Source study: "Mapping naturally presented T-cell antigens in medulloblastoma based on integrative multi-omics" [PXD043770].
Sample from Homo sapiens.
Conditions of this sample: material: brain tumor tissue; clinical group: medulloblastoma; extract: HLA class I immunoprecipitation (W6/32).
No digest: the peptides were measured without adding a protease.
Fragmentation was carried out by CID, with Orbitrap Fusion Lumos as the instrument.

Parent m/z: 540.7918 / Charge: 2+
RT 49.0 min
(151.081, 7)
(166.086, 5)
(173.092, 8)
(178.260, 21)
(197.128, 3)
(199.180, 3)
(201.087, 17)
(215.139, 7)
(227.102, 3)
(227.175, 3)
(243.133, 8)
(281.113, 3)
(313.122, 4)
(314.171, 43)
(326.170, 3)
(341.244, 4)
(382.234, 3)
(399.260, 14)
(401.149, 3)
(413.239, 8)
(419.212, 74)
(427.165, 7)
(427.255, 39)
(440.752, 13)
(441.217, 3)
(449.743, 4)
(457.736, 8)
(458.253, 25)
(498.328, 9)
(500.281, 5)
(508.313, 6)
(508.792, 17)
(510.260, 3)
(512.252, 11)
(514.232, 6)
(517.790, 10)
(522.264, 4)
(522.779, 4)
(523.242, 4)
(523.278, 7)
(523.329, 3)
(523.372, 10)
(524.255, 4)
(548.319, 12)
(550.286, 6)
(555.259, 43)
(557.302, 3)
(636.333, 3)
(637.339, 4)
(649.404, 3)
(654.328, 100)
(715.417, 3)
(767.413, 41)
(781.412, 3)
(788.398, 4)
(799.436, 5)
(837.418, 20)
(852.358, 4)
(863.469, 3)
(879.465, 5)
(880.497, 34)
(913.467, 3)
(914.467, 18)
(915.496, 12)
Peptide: AELIVKNM(ox)F
Match probability: 0.99
Modified residues: oxidation on M8; Molecular formula: C49H81N11O14S; Calculated monoisotopic mass: 1079.5685 Da; Share of listed intensity explained: 59%
Explained peaks:
- 166.086: y1
- 173.092: a2
- 199.180: internal LI-CO
- 201.087: b2
- 215.139: internal EL-CO
- 227.175: internal LI
- 243.133: internal EL
- 313.122: y2
- 314.171: b3
- 399.260: a4
- 427.165: y3
- 427.255: b4
- 440.752: y7 2+
- 449.743: b8-NH3 2+
- 458.253: b8 2+
- 508.313: b5-H2O
- 508.792: prec-CH4SO 2+
- 555.259: y4
- 654.328: y5
- 767.413: y6
- 863.469: y7-NH3
- 880.497: y7
- 915.496: b8